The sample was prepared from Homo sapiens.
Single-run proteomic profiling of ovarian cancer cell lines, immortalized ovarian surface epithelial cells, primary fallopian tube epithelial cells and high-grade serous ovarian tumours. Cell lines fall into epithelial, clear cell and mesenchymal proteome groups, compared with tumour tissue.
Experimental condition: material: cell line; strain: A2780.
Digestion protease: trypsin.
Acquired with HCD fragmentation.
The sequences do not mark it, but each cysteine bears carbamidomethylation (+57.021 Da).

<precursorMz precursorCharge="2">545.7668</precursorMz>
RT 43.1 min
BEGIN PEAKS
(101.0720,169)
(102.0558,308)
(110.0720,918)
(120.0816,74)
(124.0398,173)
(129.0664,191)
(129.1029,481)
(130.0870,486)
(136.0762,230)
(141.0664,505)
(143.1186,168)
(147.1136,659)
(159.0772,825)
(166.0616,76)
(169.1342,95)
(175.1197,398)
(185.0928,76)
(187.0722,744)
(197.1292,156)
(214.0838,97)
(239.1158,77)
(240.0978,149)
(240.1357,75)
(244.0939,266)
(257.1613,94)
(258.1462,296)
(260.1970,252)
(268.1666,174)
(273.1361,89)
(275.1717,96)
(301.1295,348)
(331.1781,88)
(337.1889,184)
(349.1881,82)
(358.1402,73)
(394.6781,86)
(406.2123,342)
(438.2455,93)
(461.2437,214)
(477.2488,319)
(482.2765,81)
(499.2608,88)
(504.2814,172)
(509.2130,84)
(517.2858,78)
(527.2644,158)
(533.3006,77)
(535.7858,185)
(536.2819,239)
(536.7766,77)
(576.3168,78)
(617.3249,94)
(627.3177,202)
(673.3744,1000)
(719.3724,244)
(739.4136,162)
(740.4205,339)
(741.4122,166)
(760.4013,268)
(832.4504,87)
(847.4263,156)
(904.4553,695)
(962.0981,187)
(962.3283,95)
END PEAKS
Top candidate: GQ(+0.98)GSSPVAMQK, almost certain, 99%
Theoretical neutral mass: 1089.5125 Da; Error: +6.0 ppm; Matched intensity: 51%; Cleavages seen: 9 of 10; Protein match: Vinculin (VCL, P18206); Organism: Homo sapiens; Stretches of unproven order: G1-Q2
Marked peaks: 673.37: y6 | 159.08: a2 | 187.07: b2 | 904.46: y9 | 147.11: y1 | 130.09: y1-NH3 | 129.10: y1-H2O | 406.21: y3 | 477.25: y4 | 258.15: y2-NH3 | 760.40: y7 | 244.09: b3 | 337.19: y6++ | 268.17: PVA internal | 101.07: Q immonium | 527.26: PVAMQ internal | 847.43: y8 | 197.13: PV internal | 275.17: y2 | 169.13: PV-CO internal | 257.16: y2-H2O | 576.32: y5 | 185.09: SP internal